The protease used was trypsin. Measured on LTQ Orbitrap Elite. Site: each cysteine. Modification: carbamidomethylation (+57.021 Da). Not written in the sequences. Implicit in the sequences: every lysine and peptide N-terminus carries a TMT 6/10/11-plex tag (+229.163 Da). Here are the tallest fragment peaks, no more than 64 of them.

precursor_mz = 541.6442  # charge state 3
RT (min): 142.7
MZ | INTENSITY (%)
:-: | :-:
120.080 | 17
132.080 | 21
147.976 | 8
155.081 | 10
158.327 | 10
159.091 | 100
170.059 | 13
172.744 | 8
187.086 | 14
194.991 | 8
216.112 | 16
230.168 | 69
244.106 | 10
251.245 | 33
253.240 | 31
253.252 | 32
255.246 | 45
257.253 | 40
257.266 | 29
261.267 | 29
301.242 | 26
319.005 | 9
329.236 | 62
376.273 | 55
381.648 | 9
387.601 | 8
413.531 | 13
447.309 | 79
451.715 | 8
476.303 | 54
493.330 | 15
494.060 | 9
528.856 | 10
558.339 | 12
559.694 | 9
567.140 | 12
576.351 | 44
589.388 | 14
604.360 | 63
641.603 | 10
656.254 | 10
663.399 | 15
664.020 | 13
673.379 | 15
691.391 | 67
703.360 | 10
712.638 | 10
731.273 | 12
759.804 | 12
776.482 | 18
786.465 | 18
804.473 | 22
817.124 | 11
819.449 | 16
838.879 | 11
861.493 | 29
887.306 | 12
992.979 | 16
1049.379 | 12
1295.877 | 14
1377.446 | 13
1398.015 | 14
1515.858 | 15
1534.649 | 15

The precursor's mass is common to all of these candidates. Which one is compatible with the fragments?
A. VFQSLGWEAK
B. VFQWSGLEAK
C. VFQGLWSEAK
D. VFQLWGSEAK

VFQSLGWEAK, candidate A. Looking at matched b and y ions, we get 10 for A, 6 for B, 7 for C and 7 for D.

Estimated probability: 99%
Assignments: 120.080 imm F, 159.091 imm W, 216.112 GW-CO internal, 230.168 intact tag, 244.106 GW internal, 301.242 a1, 329.236 b1, 376.273 y1, 447.309 y2, 476.303 b2, 558.339 y3-H2O, 576.351 y3, 604.360 b3, 663.399 a4, 673.379 b4-H2O, 691.391 b4, 776.482 a5, 786.465 b5-H2O, 804.473 b5, 819.449 y5, 861.493 b6